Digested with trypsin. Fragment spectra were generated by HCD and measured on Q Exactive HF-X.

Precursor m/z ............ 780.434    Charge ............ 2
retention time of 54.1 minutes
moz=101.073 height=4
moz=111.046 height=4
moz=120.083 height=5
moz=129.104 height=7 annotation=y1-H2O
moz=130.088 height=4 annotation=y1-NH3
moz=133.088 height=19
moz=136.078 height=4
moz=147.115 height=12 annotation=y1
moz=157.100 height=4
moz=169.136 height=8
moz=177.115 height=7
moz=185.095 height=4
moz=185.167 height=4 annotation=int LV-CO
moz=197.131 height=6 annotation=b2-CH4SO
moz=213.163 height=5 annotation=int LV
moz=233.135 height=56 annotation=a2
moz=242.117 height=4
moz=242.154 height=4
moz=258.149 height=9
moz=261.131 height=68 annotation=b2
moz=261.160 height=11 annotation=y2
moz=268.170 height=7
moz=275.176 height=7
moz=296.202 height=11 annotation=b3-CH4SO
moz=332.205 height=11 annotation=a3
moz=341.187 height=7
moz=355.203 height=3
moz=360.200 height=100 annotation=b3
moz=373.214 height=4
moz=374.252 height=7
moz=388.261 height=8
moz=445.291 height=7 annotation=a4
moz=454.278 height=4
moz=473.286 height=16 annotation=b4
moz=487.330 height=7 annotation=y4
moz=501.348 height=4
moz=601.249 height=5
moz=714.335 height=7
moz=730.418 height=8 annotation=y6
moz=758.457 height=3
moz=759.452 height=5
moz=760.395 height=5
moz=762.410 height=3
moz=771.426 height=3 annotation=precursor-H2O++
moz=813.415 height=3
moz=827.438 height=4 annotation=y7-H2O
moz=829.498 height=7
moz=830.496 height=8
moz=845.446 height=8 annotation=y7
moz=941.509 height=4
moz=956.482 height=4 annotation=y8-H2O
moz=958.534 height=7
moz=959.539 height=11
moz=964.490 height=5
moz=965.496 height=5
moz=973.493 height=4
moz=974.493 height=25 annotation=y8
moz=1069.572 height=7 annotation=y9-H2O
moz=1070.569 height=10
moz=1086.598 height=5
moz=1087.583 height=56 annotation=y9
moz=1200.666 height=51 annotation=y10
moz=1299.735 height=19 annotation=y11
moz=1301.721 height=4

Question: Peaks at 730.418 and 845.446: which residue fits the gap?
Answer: For a gap of 115.028, the match is aspartate (D), with residue mass 115.027.

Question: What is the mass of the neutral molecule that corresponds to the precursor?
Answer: Computed: 1558.853 Da. Method: (m/z − 1.00728) × 2.

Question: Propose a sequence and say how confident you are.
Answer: M[Oxidation]LVIIEDNELLNK
Estimated probability: 99%
Other candidates: nothing close

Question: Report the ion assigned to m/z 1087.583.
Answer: m/z 1087.583 is due to y9, that is, the last 9 residues (IEDNELLNK), charge 1+.

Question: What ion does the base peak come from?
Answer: The identity of the m/z 360.200 peak is b3: the first 3 residues (MLV), charge 1+.

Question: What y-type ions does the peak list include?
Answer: y1, y2, y4, y6, y7, y8, y9, y10 and y11.

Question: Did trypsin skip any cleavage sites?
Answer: The peptide contains none.